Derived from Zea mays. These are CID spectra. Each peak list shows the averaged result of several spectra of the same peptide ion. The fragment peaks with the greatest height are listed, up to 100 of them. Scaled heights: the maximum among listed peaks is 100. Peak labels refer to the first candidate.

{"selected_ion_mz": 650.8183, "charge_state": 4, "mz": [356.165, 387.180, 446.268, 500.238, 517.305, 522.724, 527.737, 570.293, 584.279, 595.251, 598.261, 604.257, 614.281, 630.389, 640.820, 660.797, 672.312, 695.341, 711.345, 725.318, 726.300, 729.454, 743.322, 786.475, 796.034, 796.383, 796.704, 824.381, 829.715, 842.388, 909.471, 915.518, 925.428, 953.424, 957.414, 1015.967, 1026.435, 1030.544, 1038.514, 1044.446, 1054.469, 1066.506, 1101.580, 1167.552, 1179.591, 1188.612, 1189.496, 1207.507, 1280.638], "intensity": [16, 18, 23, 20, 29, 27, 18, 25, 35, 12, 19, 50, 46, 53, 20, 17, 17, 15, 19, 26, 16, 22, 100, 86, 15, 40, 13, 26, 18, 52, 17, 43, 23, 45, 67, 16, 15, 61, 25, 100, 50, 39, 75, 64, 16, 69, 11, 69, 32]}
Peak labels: 500.24 y(4)+, 614.28 y(5)+ +N, 743.32 y(6)+ +E, 842.39 y(7)+ +V, 957.41 y(8)+ +D, 1044.45 y(9)+ +S, 522.72 y(9)++, 1207.51 y(10)+ +Y, 604.26 y(10)++, 660.80 y(11)++ +I, 1015.97 y(17)++, 796.03 y(20)+++ +AFH, 829.72 y(21)+++ +T, 570.29 b(5)+, 796.38 b(7)+ +PE, 909.47 b(8)+ +I, 1038.51 b(9)+ +E, 1167.55 b(10)+ +E, 584.28 b(10)++, 1280.64 b(11)+ +L, 640.82 b(11)++, 725.32 y(6)-H2O+, 726.30 y(6)-NH3+, 824.38 y(7)-H2O+, 1026.44 y(9)-H2O+, 1189.50 y(10)-H2O+, 595.25 y(10)-H2O++, 356.17 internal AFH, 598.26 internal PEIEE, 711.35 internal PEIEEL
Best hit: LTAFHPEIEELIYSDVENSEHK
How sure: very strong, 99%
Runners-up: n/a
Theoretical neutral mass: 2599.2442 Da
Cleavages seen: 15 of 21
From protein: Sucrose synthase 1 (SH-1, P04712)
Organism: Zea mays
Order not shown by the fragments: A3-H5, P6-E7, S19-K22